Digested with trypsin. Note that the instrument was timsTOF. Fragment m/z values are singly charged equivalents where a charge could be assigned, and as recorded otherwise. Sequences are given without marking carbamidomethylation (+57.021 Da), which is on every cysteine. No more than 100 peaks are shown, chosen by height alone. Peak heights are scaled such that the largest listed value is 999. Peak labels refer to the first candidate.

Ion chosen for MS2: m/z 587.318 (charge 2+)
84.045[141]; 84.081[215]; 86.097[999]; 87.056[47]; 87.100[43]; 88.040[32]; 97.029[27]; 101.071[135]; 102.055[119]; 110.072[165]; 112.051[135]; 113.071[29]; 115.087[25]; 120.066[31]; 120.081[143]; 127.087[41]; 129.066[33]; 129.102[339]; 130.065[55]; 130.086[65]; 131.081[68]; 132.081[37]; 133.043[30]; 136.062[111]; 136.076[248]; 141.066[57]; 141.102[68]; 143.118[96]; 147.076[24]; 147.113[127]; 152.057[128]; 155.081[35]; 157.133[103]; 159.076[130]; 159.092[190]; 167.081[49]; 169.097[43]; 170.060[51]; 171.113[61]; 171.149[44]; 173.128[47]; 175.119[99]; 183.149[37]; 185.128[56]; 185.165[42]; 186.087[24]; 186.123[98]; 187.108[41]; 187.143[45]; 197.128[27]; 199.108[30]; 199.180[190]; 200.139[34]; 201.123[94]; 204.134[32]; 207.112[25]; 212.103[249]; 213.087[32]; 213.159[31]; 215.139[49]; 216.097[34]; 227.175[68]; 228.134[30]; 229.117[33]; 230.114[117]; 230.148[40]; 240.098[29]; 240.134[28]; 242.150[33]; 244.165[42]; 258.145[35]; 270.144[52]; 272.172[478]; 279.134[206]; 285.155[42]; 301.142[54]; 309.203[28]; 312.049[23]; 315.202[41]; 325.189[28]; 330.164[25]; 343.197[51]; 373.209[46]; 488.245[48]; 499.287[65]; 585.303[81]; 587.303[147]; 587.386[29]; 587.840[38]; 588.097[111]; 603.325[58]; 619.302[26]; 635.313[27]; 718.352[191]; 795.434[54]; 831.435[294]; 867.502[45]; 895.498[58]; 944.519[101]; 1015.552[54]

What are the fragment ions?
  86.097 Imm-L/I
  831.435 y7
  212.103 b3-H2O
  136.076 Imm-Y
  279.134 y2
  718.352 y6
  159.076 b2
  230.114 b3
  944.519 y8
  131.081 a2
  895.498 b9
  603.325 y5
  141.066 b2-H2O
  1015.552 y9
  343.197 b4
  867.502 a9
  87.100 Imm-L/I iso1
  315.202 a4
  88.040 Imm-D
  325.189 b4-H2O

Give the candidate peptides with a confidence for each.
ASALIDRPAPY
Assignment confidence: very strong

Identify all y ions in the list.
y2, y5, y6, y7, y8 and y9.

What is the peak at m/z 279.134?
At m/z 279.134 the ion is y2, which denotes the last 2 residues (PY), charge 1+.